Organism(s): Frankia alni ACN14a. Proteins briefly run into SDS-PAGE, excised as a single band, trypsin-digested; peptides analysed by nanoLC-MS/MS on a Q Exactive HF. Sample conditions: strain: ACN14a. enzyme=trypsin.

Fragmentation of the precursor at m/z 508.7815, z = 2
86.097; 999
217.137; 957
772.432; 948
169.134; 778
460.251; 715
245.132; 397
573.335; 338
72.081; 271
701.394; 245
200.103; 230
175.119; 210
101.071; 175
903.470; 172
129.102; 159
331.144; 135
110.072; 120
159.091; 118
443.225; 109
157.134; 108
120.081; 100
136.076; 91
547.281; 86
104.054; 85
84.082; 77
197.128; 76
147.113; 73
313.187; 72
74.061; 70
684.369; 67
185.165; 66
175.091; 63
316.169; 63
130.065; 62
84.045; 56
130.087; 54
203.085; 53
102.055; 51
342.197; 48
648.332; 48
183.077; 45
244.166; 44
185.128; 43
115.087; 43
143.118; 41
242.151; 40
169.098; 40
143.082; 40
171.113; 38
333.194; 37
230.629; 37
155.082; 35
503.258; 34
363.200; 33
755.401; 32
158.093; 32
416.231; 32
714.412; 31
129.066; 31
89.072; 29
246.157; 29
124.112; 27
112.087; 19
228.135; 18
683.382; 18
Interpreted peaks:
immonium T: 74.061
immonium Q-NH3: 84.045
immonium L/I: 86.097
immonium Q: 101.071
immonium M: 104.054
immonium R-NH3: 112.087
y1-NH3: 158.093
internal MA-CO: 175.091
y1: 175.119
internal AQ: 200.103
internal MA: 203.085
a2: 217.137
y4^2+: 230.629
internal QL: 242.151
b2: 245.132
internal AQL: 313.187
b3: 316.169
internal MAQ: 331.144
y6-H2O^2+: 342.197
y3: 363.200
y4-NH3: 443.225
y4: 460.251
y5: 573.335
y6-H2O: 683.382
y6-NH3: 684.369
y6: 701.394
y7: 772.432
y8: 903.470
Match: IMAQLPTSR
Est. probability: 0.99
Alternative assignments: none in contention
Mods: none
Theoretical neutral mass: 1015.5485 Da
Bonds covered: 7 of 8
Organism: Frankia alni
Precursor neutral mass: 1015.548 Da
Stretches of unproven order: T7-S8